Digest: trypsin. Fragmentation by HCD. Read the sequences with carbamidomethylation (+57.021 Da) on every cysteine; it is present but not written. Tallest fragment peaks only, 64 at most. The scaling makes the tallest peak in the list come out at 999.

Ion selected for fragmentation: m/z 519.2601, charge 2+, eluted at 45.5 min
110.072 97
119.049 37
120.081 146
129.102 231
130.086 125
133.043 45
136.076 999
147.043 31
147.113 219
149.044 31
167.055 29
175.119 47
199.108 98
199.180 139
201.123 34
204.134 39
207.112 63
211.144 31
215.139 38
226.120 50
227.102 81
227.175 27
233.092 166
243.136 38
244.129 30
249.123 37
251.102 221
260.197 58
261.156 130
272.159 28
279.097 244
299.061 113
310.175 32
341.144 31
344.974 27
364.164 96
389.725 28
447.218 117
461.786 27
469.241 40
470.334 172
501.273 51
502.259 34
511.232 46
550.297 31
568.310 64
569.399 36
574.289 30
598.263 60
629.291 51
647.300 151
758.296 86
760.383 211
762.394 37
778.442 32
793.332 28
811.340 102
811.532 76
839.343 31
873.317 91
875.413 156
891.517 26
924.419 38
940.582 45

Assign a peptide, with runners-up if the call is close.
LIEQDEYK (prob. 0.95)

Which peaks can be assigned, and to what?
147.113 (y1+) | 310.175 (y2+) | 811.340 (y6+) | 924.419 (y7+) | 227.175 (b2+) | 129.102 (y1-H2O+) | 130.086 (y1-NH3+) | 793.332 (y6-H2O+) | 199.180 (a2+) | 136.076 (imm Y)
Probably mixed in: YDLEAGENK, 2+, precursor 519.74. Ions: 261.156 (y2+) | 279.097 (b2+) | 447.218 (y4+) | 647.300 (y6+) | 760.383 (y7+) | 875.413 (y8+)